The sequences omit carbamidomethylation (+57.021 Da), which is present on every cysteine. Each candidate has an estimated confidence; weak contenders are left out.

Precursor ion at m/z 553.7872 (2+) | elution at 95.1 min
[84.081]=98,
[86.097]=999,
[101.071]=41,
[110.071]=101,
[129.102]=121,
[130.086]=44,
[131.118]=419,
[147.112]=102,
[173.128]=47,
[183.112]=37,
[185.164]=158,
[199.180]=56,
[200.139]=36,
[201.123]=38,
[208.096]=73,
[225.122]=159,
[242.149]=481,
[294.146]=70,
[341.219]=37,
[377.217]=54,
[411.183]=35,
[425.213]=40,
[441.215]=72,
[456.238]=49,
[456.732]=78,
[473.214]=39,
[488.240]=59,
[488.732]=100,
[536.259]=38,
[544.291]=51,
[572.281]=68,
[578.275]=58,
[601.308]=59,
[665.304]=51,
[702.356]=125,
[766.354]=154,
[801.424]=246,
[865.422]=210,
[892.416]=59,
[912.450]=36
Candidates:
  LQVTSHFM(+15.99)K - secure
Formula: C49H79N13O14S | Calculated monoisotopic mass: 1105.5590 Da | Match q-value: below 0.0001 | From protein: Acyl carrier protein (ndufab1a, Q6DH81)
Annotation:
84.081 → K-NH3 immonium
86.097 → L/I immonium
101.071 → Q immonium
110.071 → H immonium
129.102 → y1-H2O
130.086 → y1-NH3
147.112 → y1
173.128 → internal VT-CO
183.112 → internal VT-H2O
201.123 → internal VT
225.122 → b2-NH3
242.149 → b2
294.146 → y2
341.219 → b3
377.217 → y3-CH4SO
425.213 → internal VTSH
441.215 → y3
473.214 → internal TSHF
488.240 → y8-H2O^2+
488.732 → y8-NH3^2+
578.275 → y4
601.308 → y5-CH4SO
665.304 → y5
702.356 → y6-CH4SO
766.354 → y6
801.424 → y7-CH4SO
865.422 → y7

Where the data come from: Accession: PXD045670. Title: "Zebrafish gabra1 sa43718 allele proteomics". Sample species: Danio rerio. Proteomics of whole brain homogenates from zebrafish larvae carrying the gabra1 sa43718 nonsense allele compared with wildtype siblings. Pools of nine brains per genotype with two biological replicates were analysed to find proteins with abnormal expression after loss of gabra1 function. Conditions of this sample: material: whole brain homogenate. Digested with trypsin. Acquisition instrument: Q Exactive.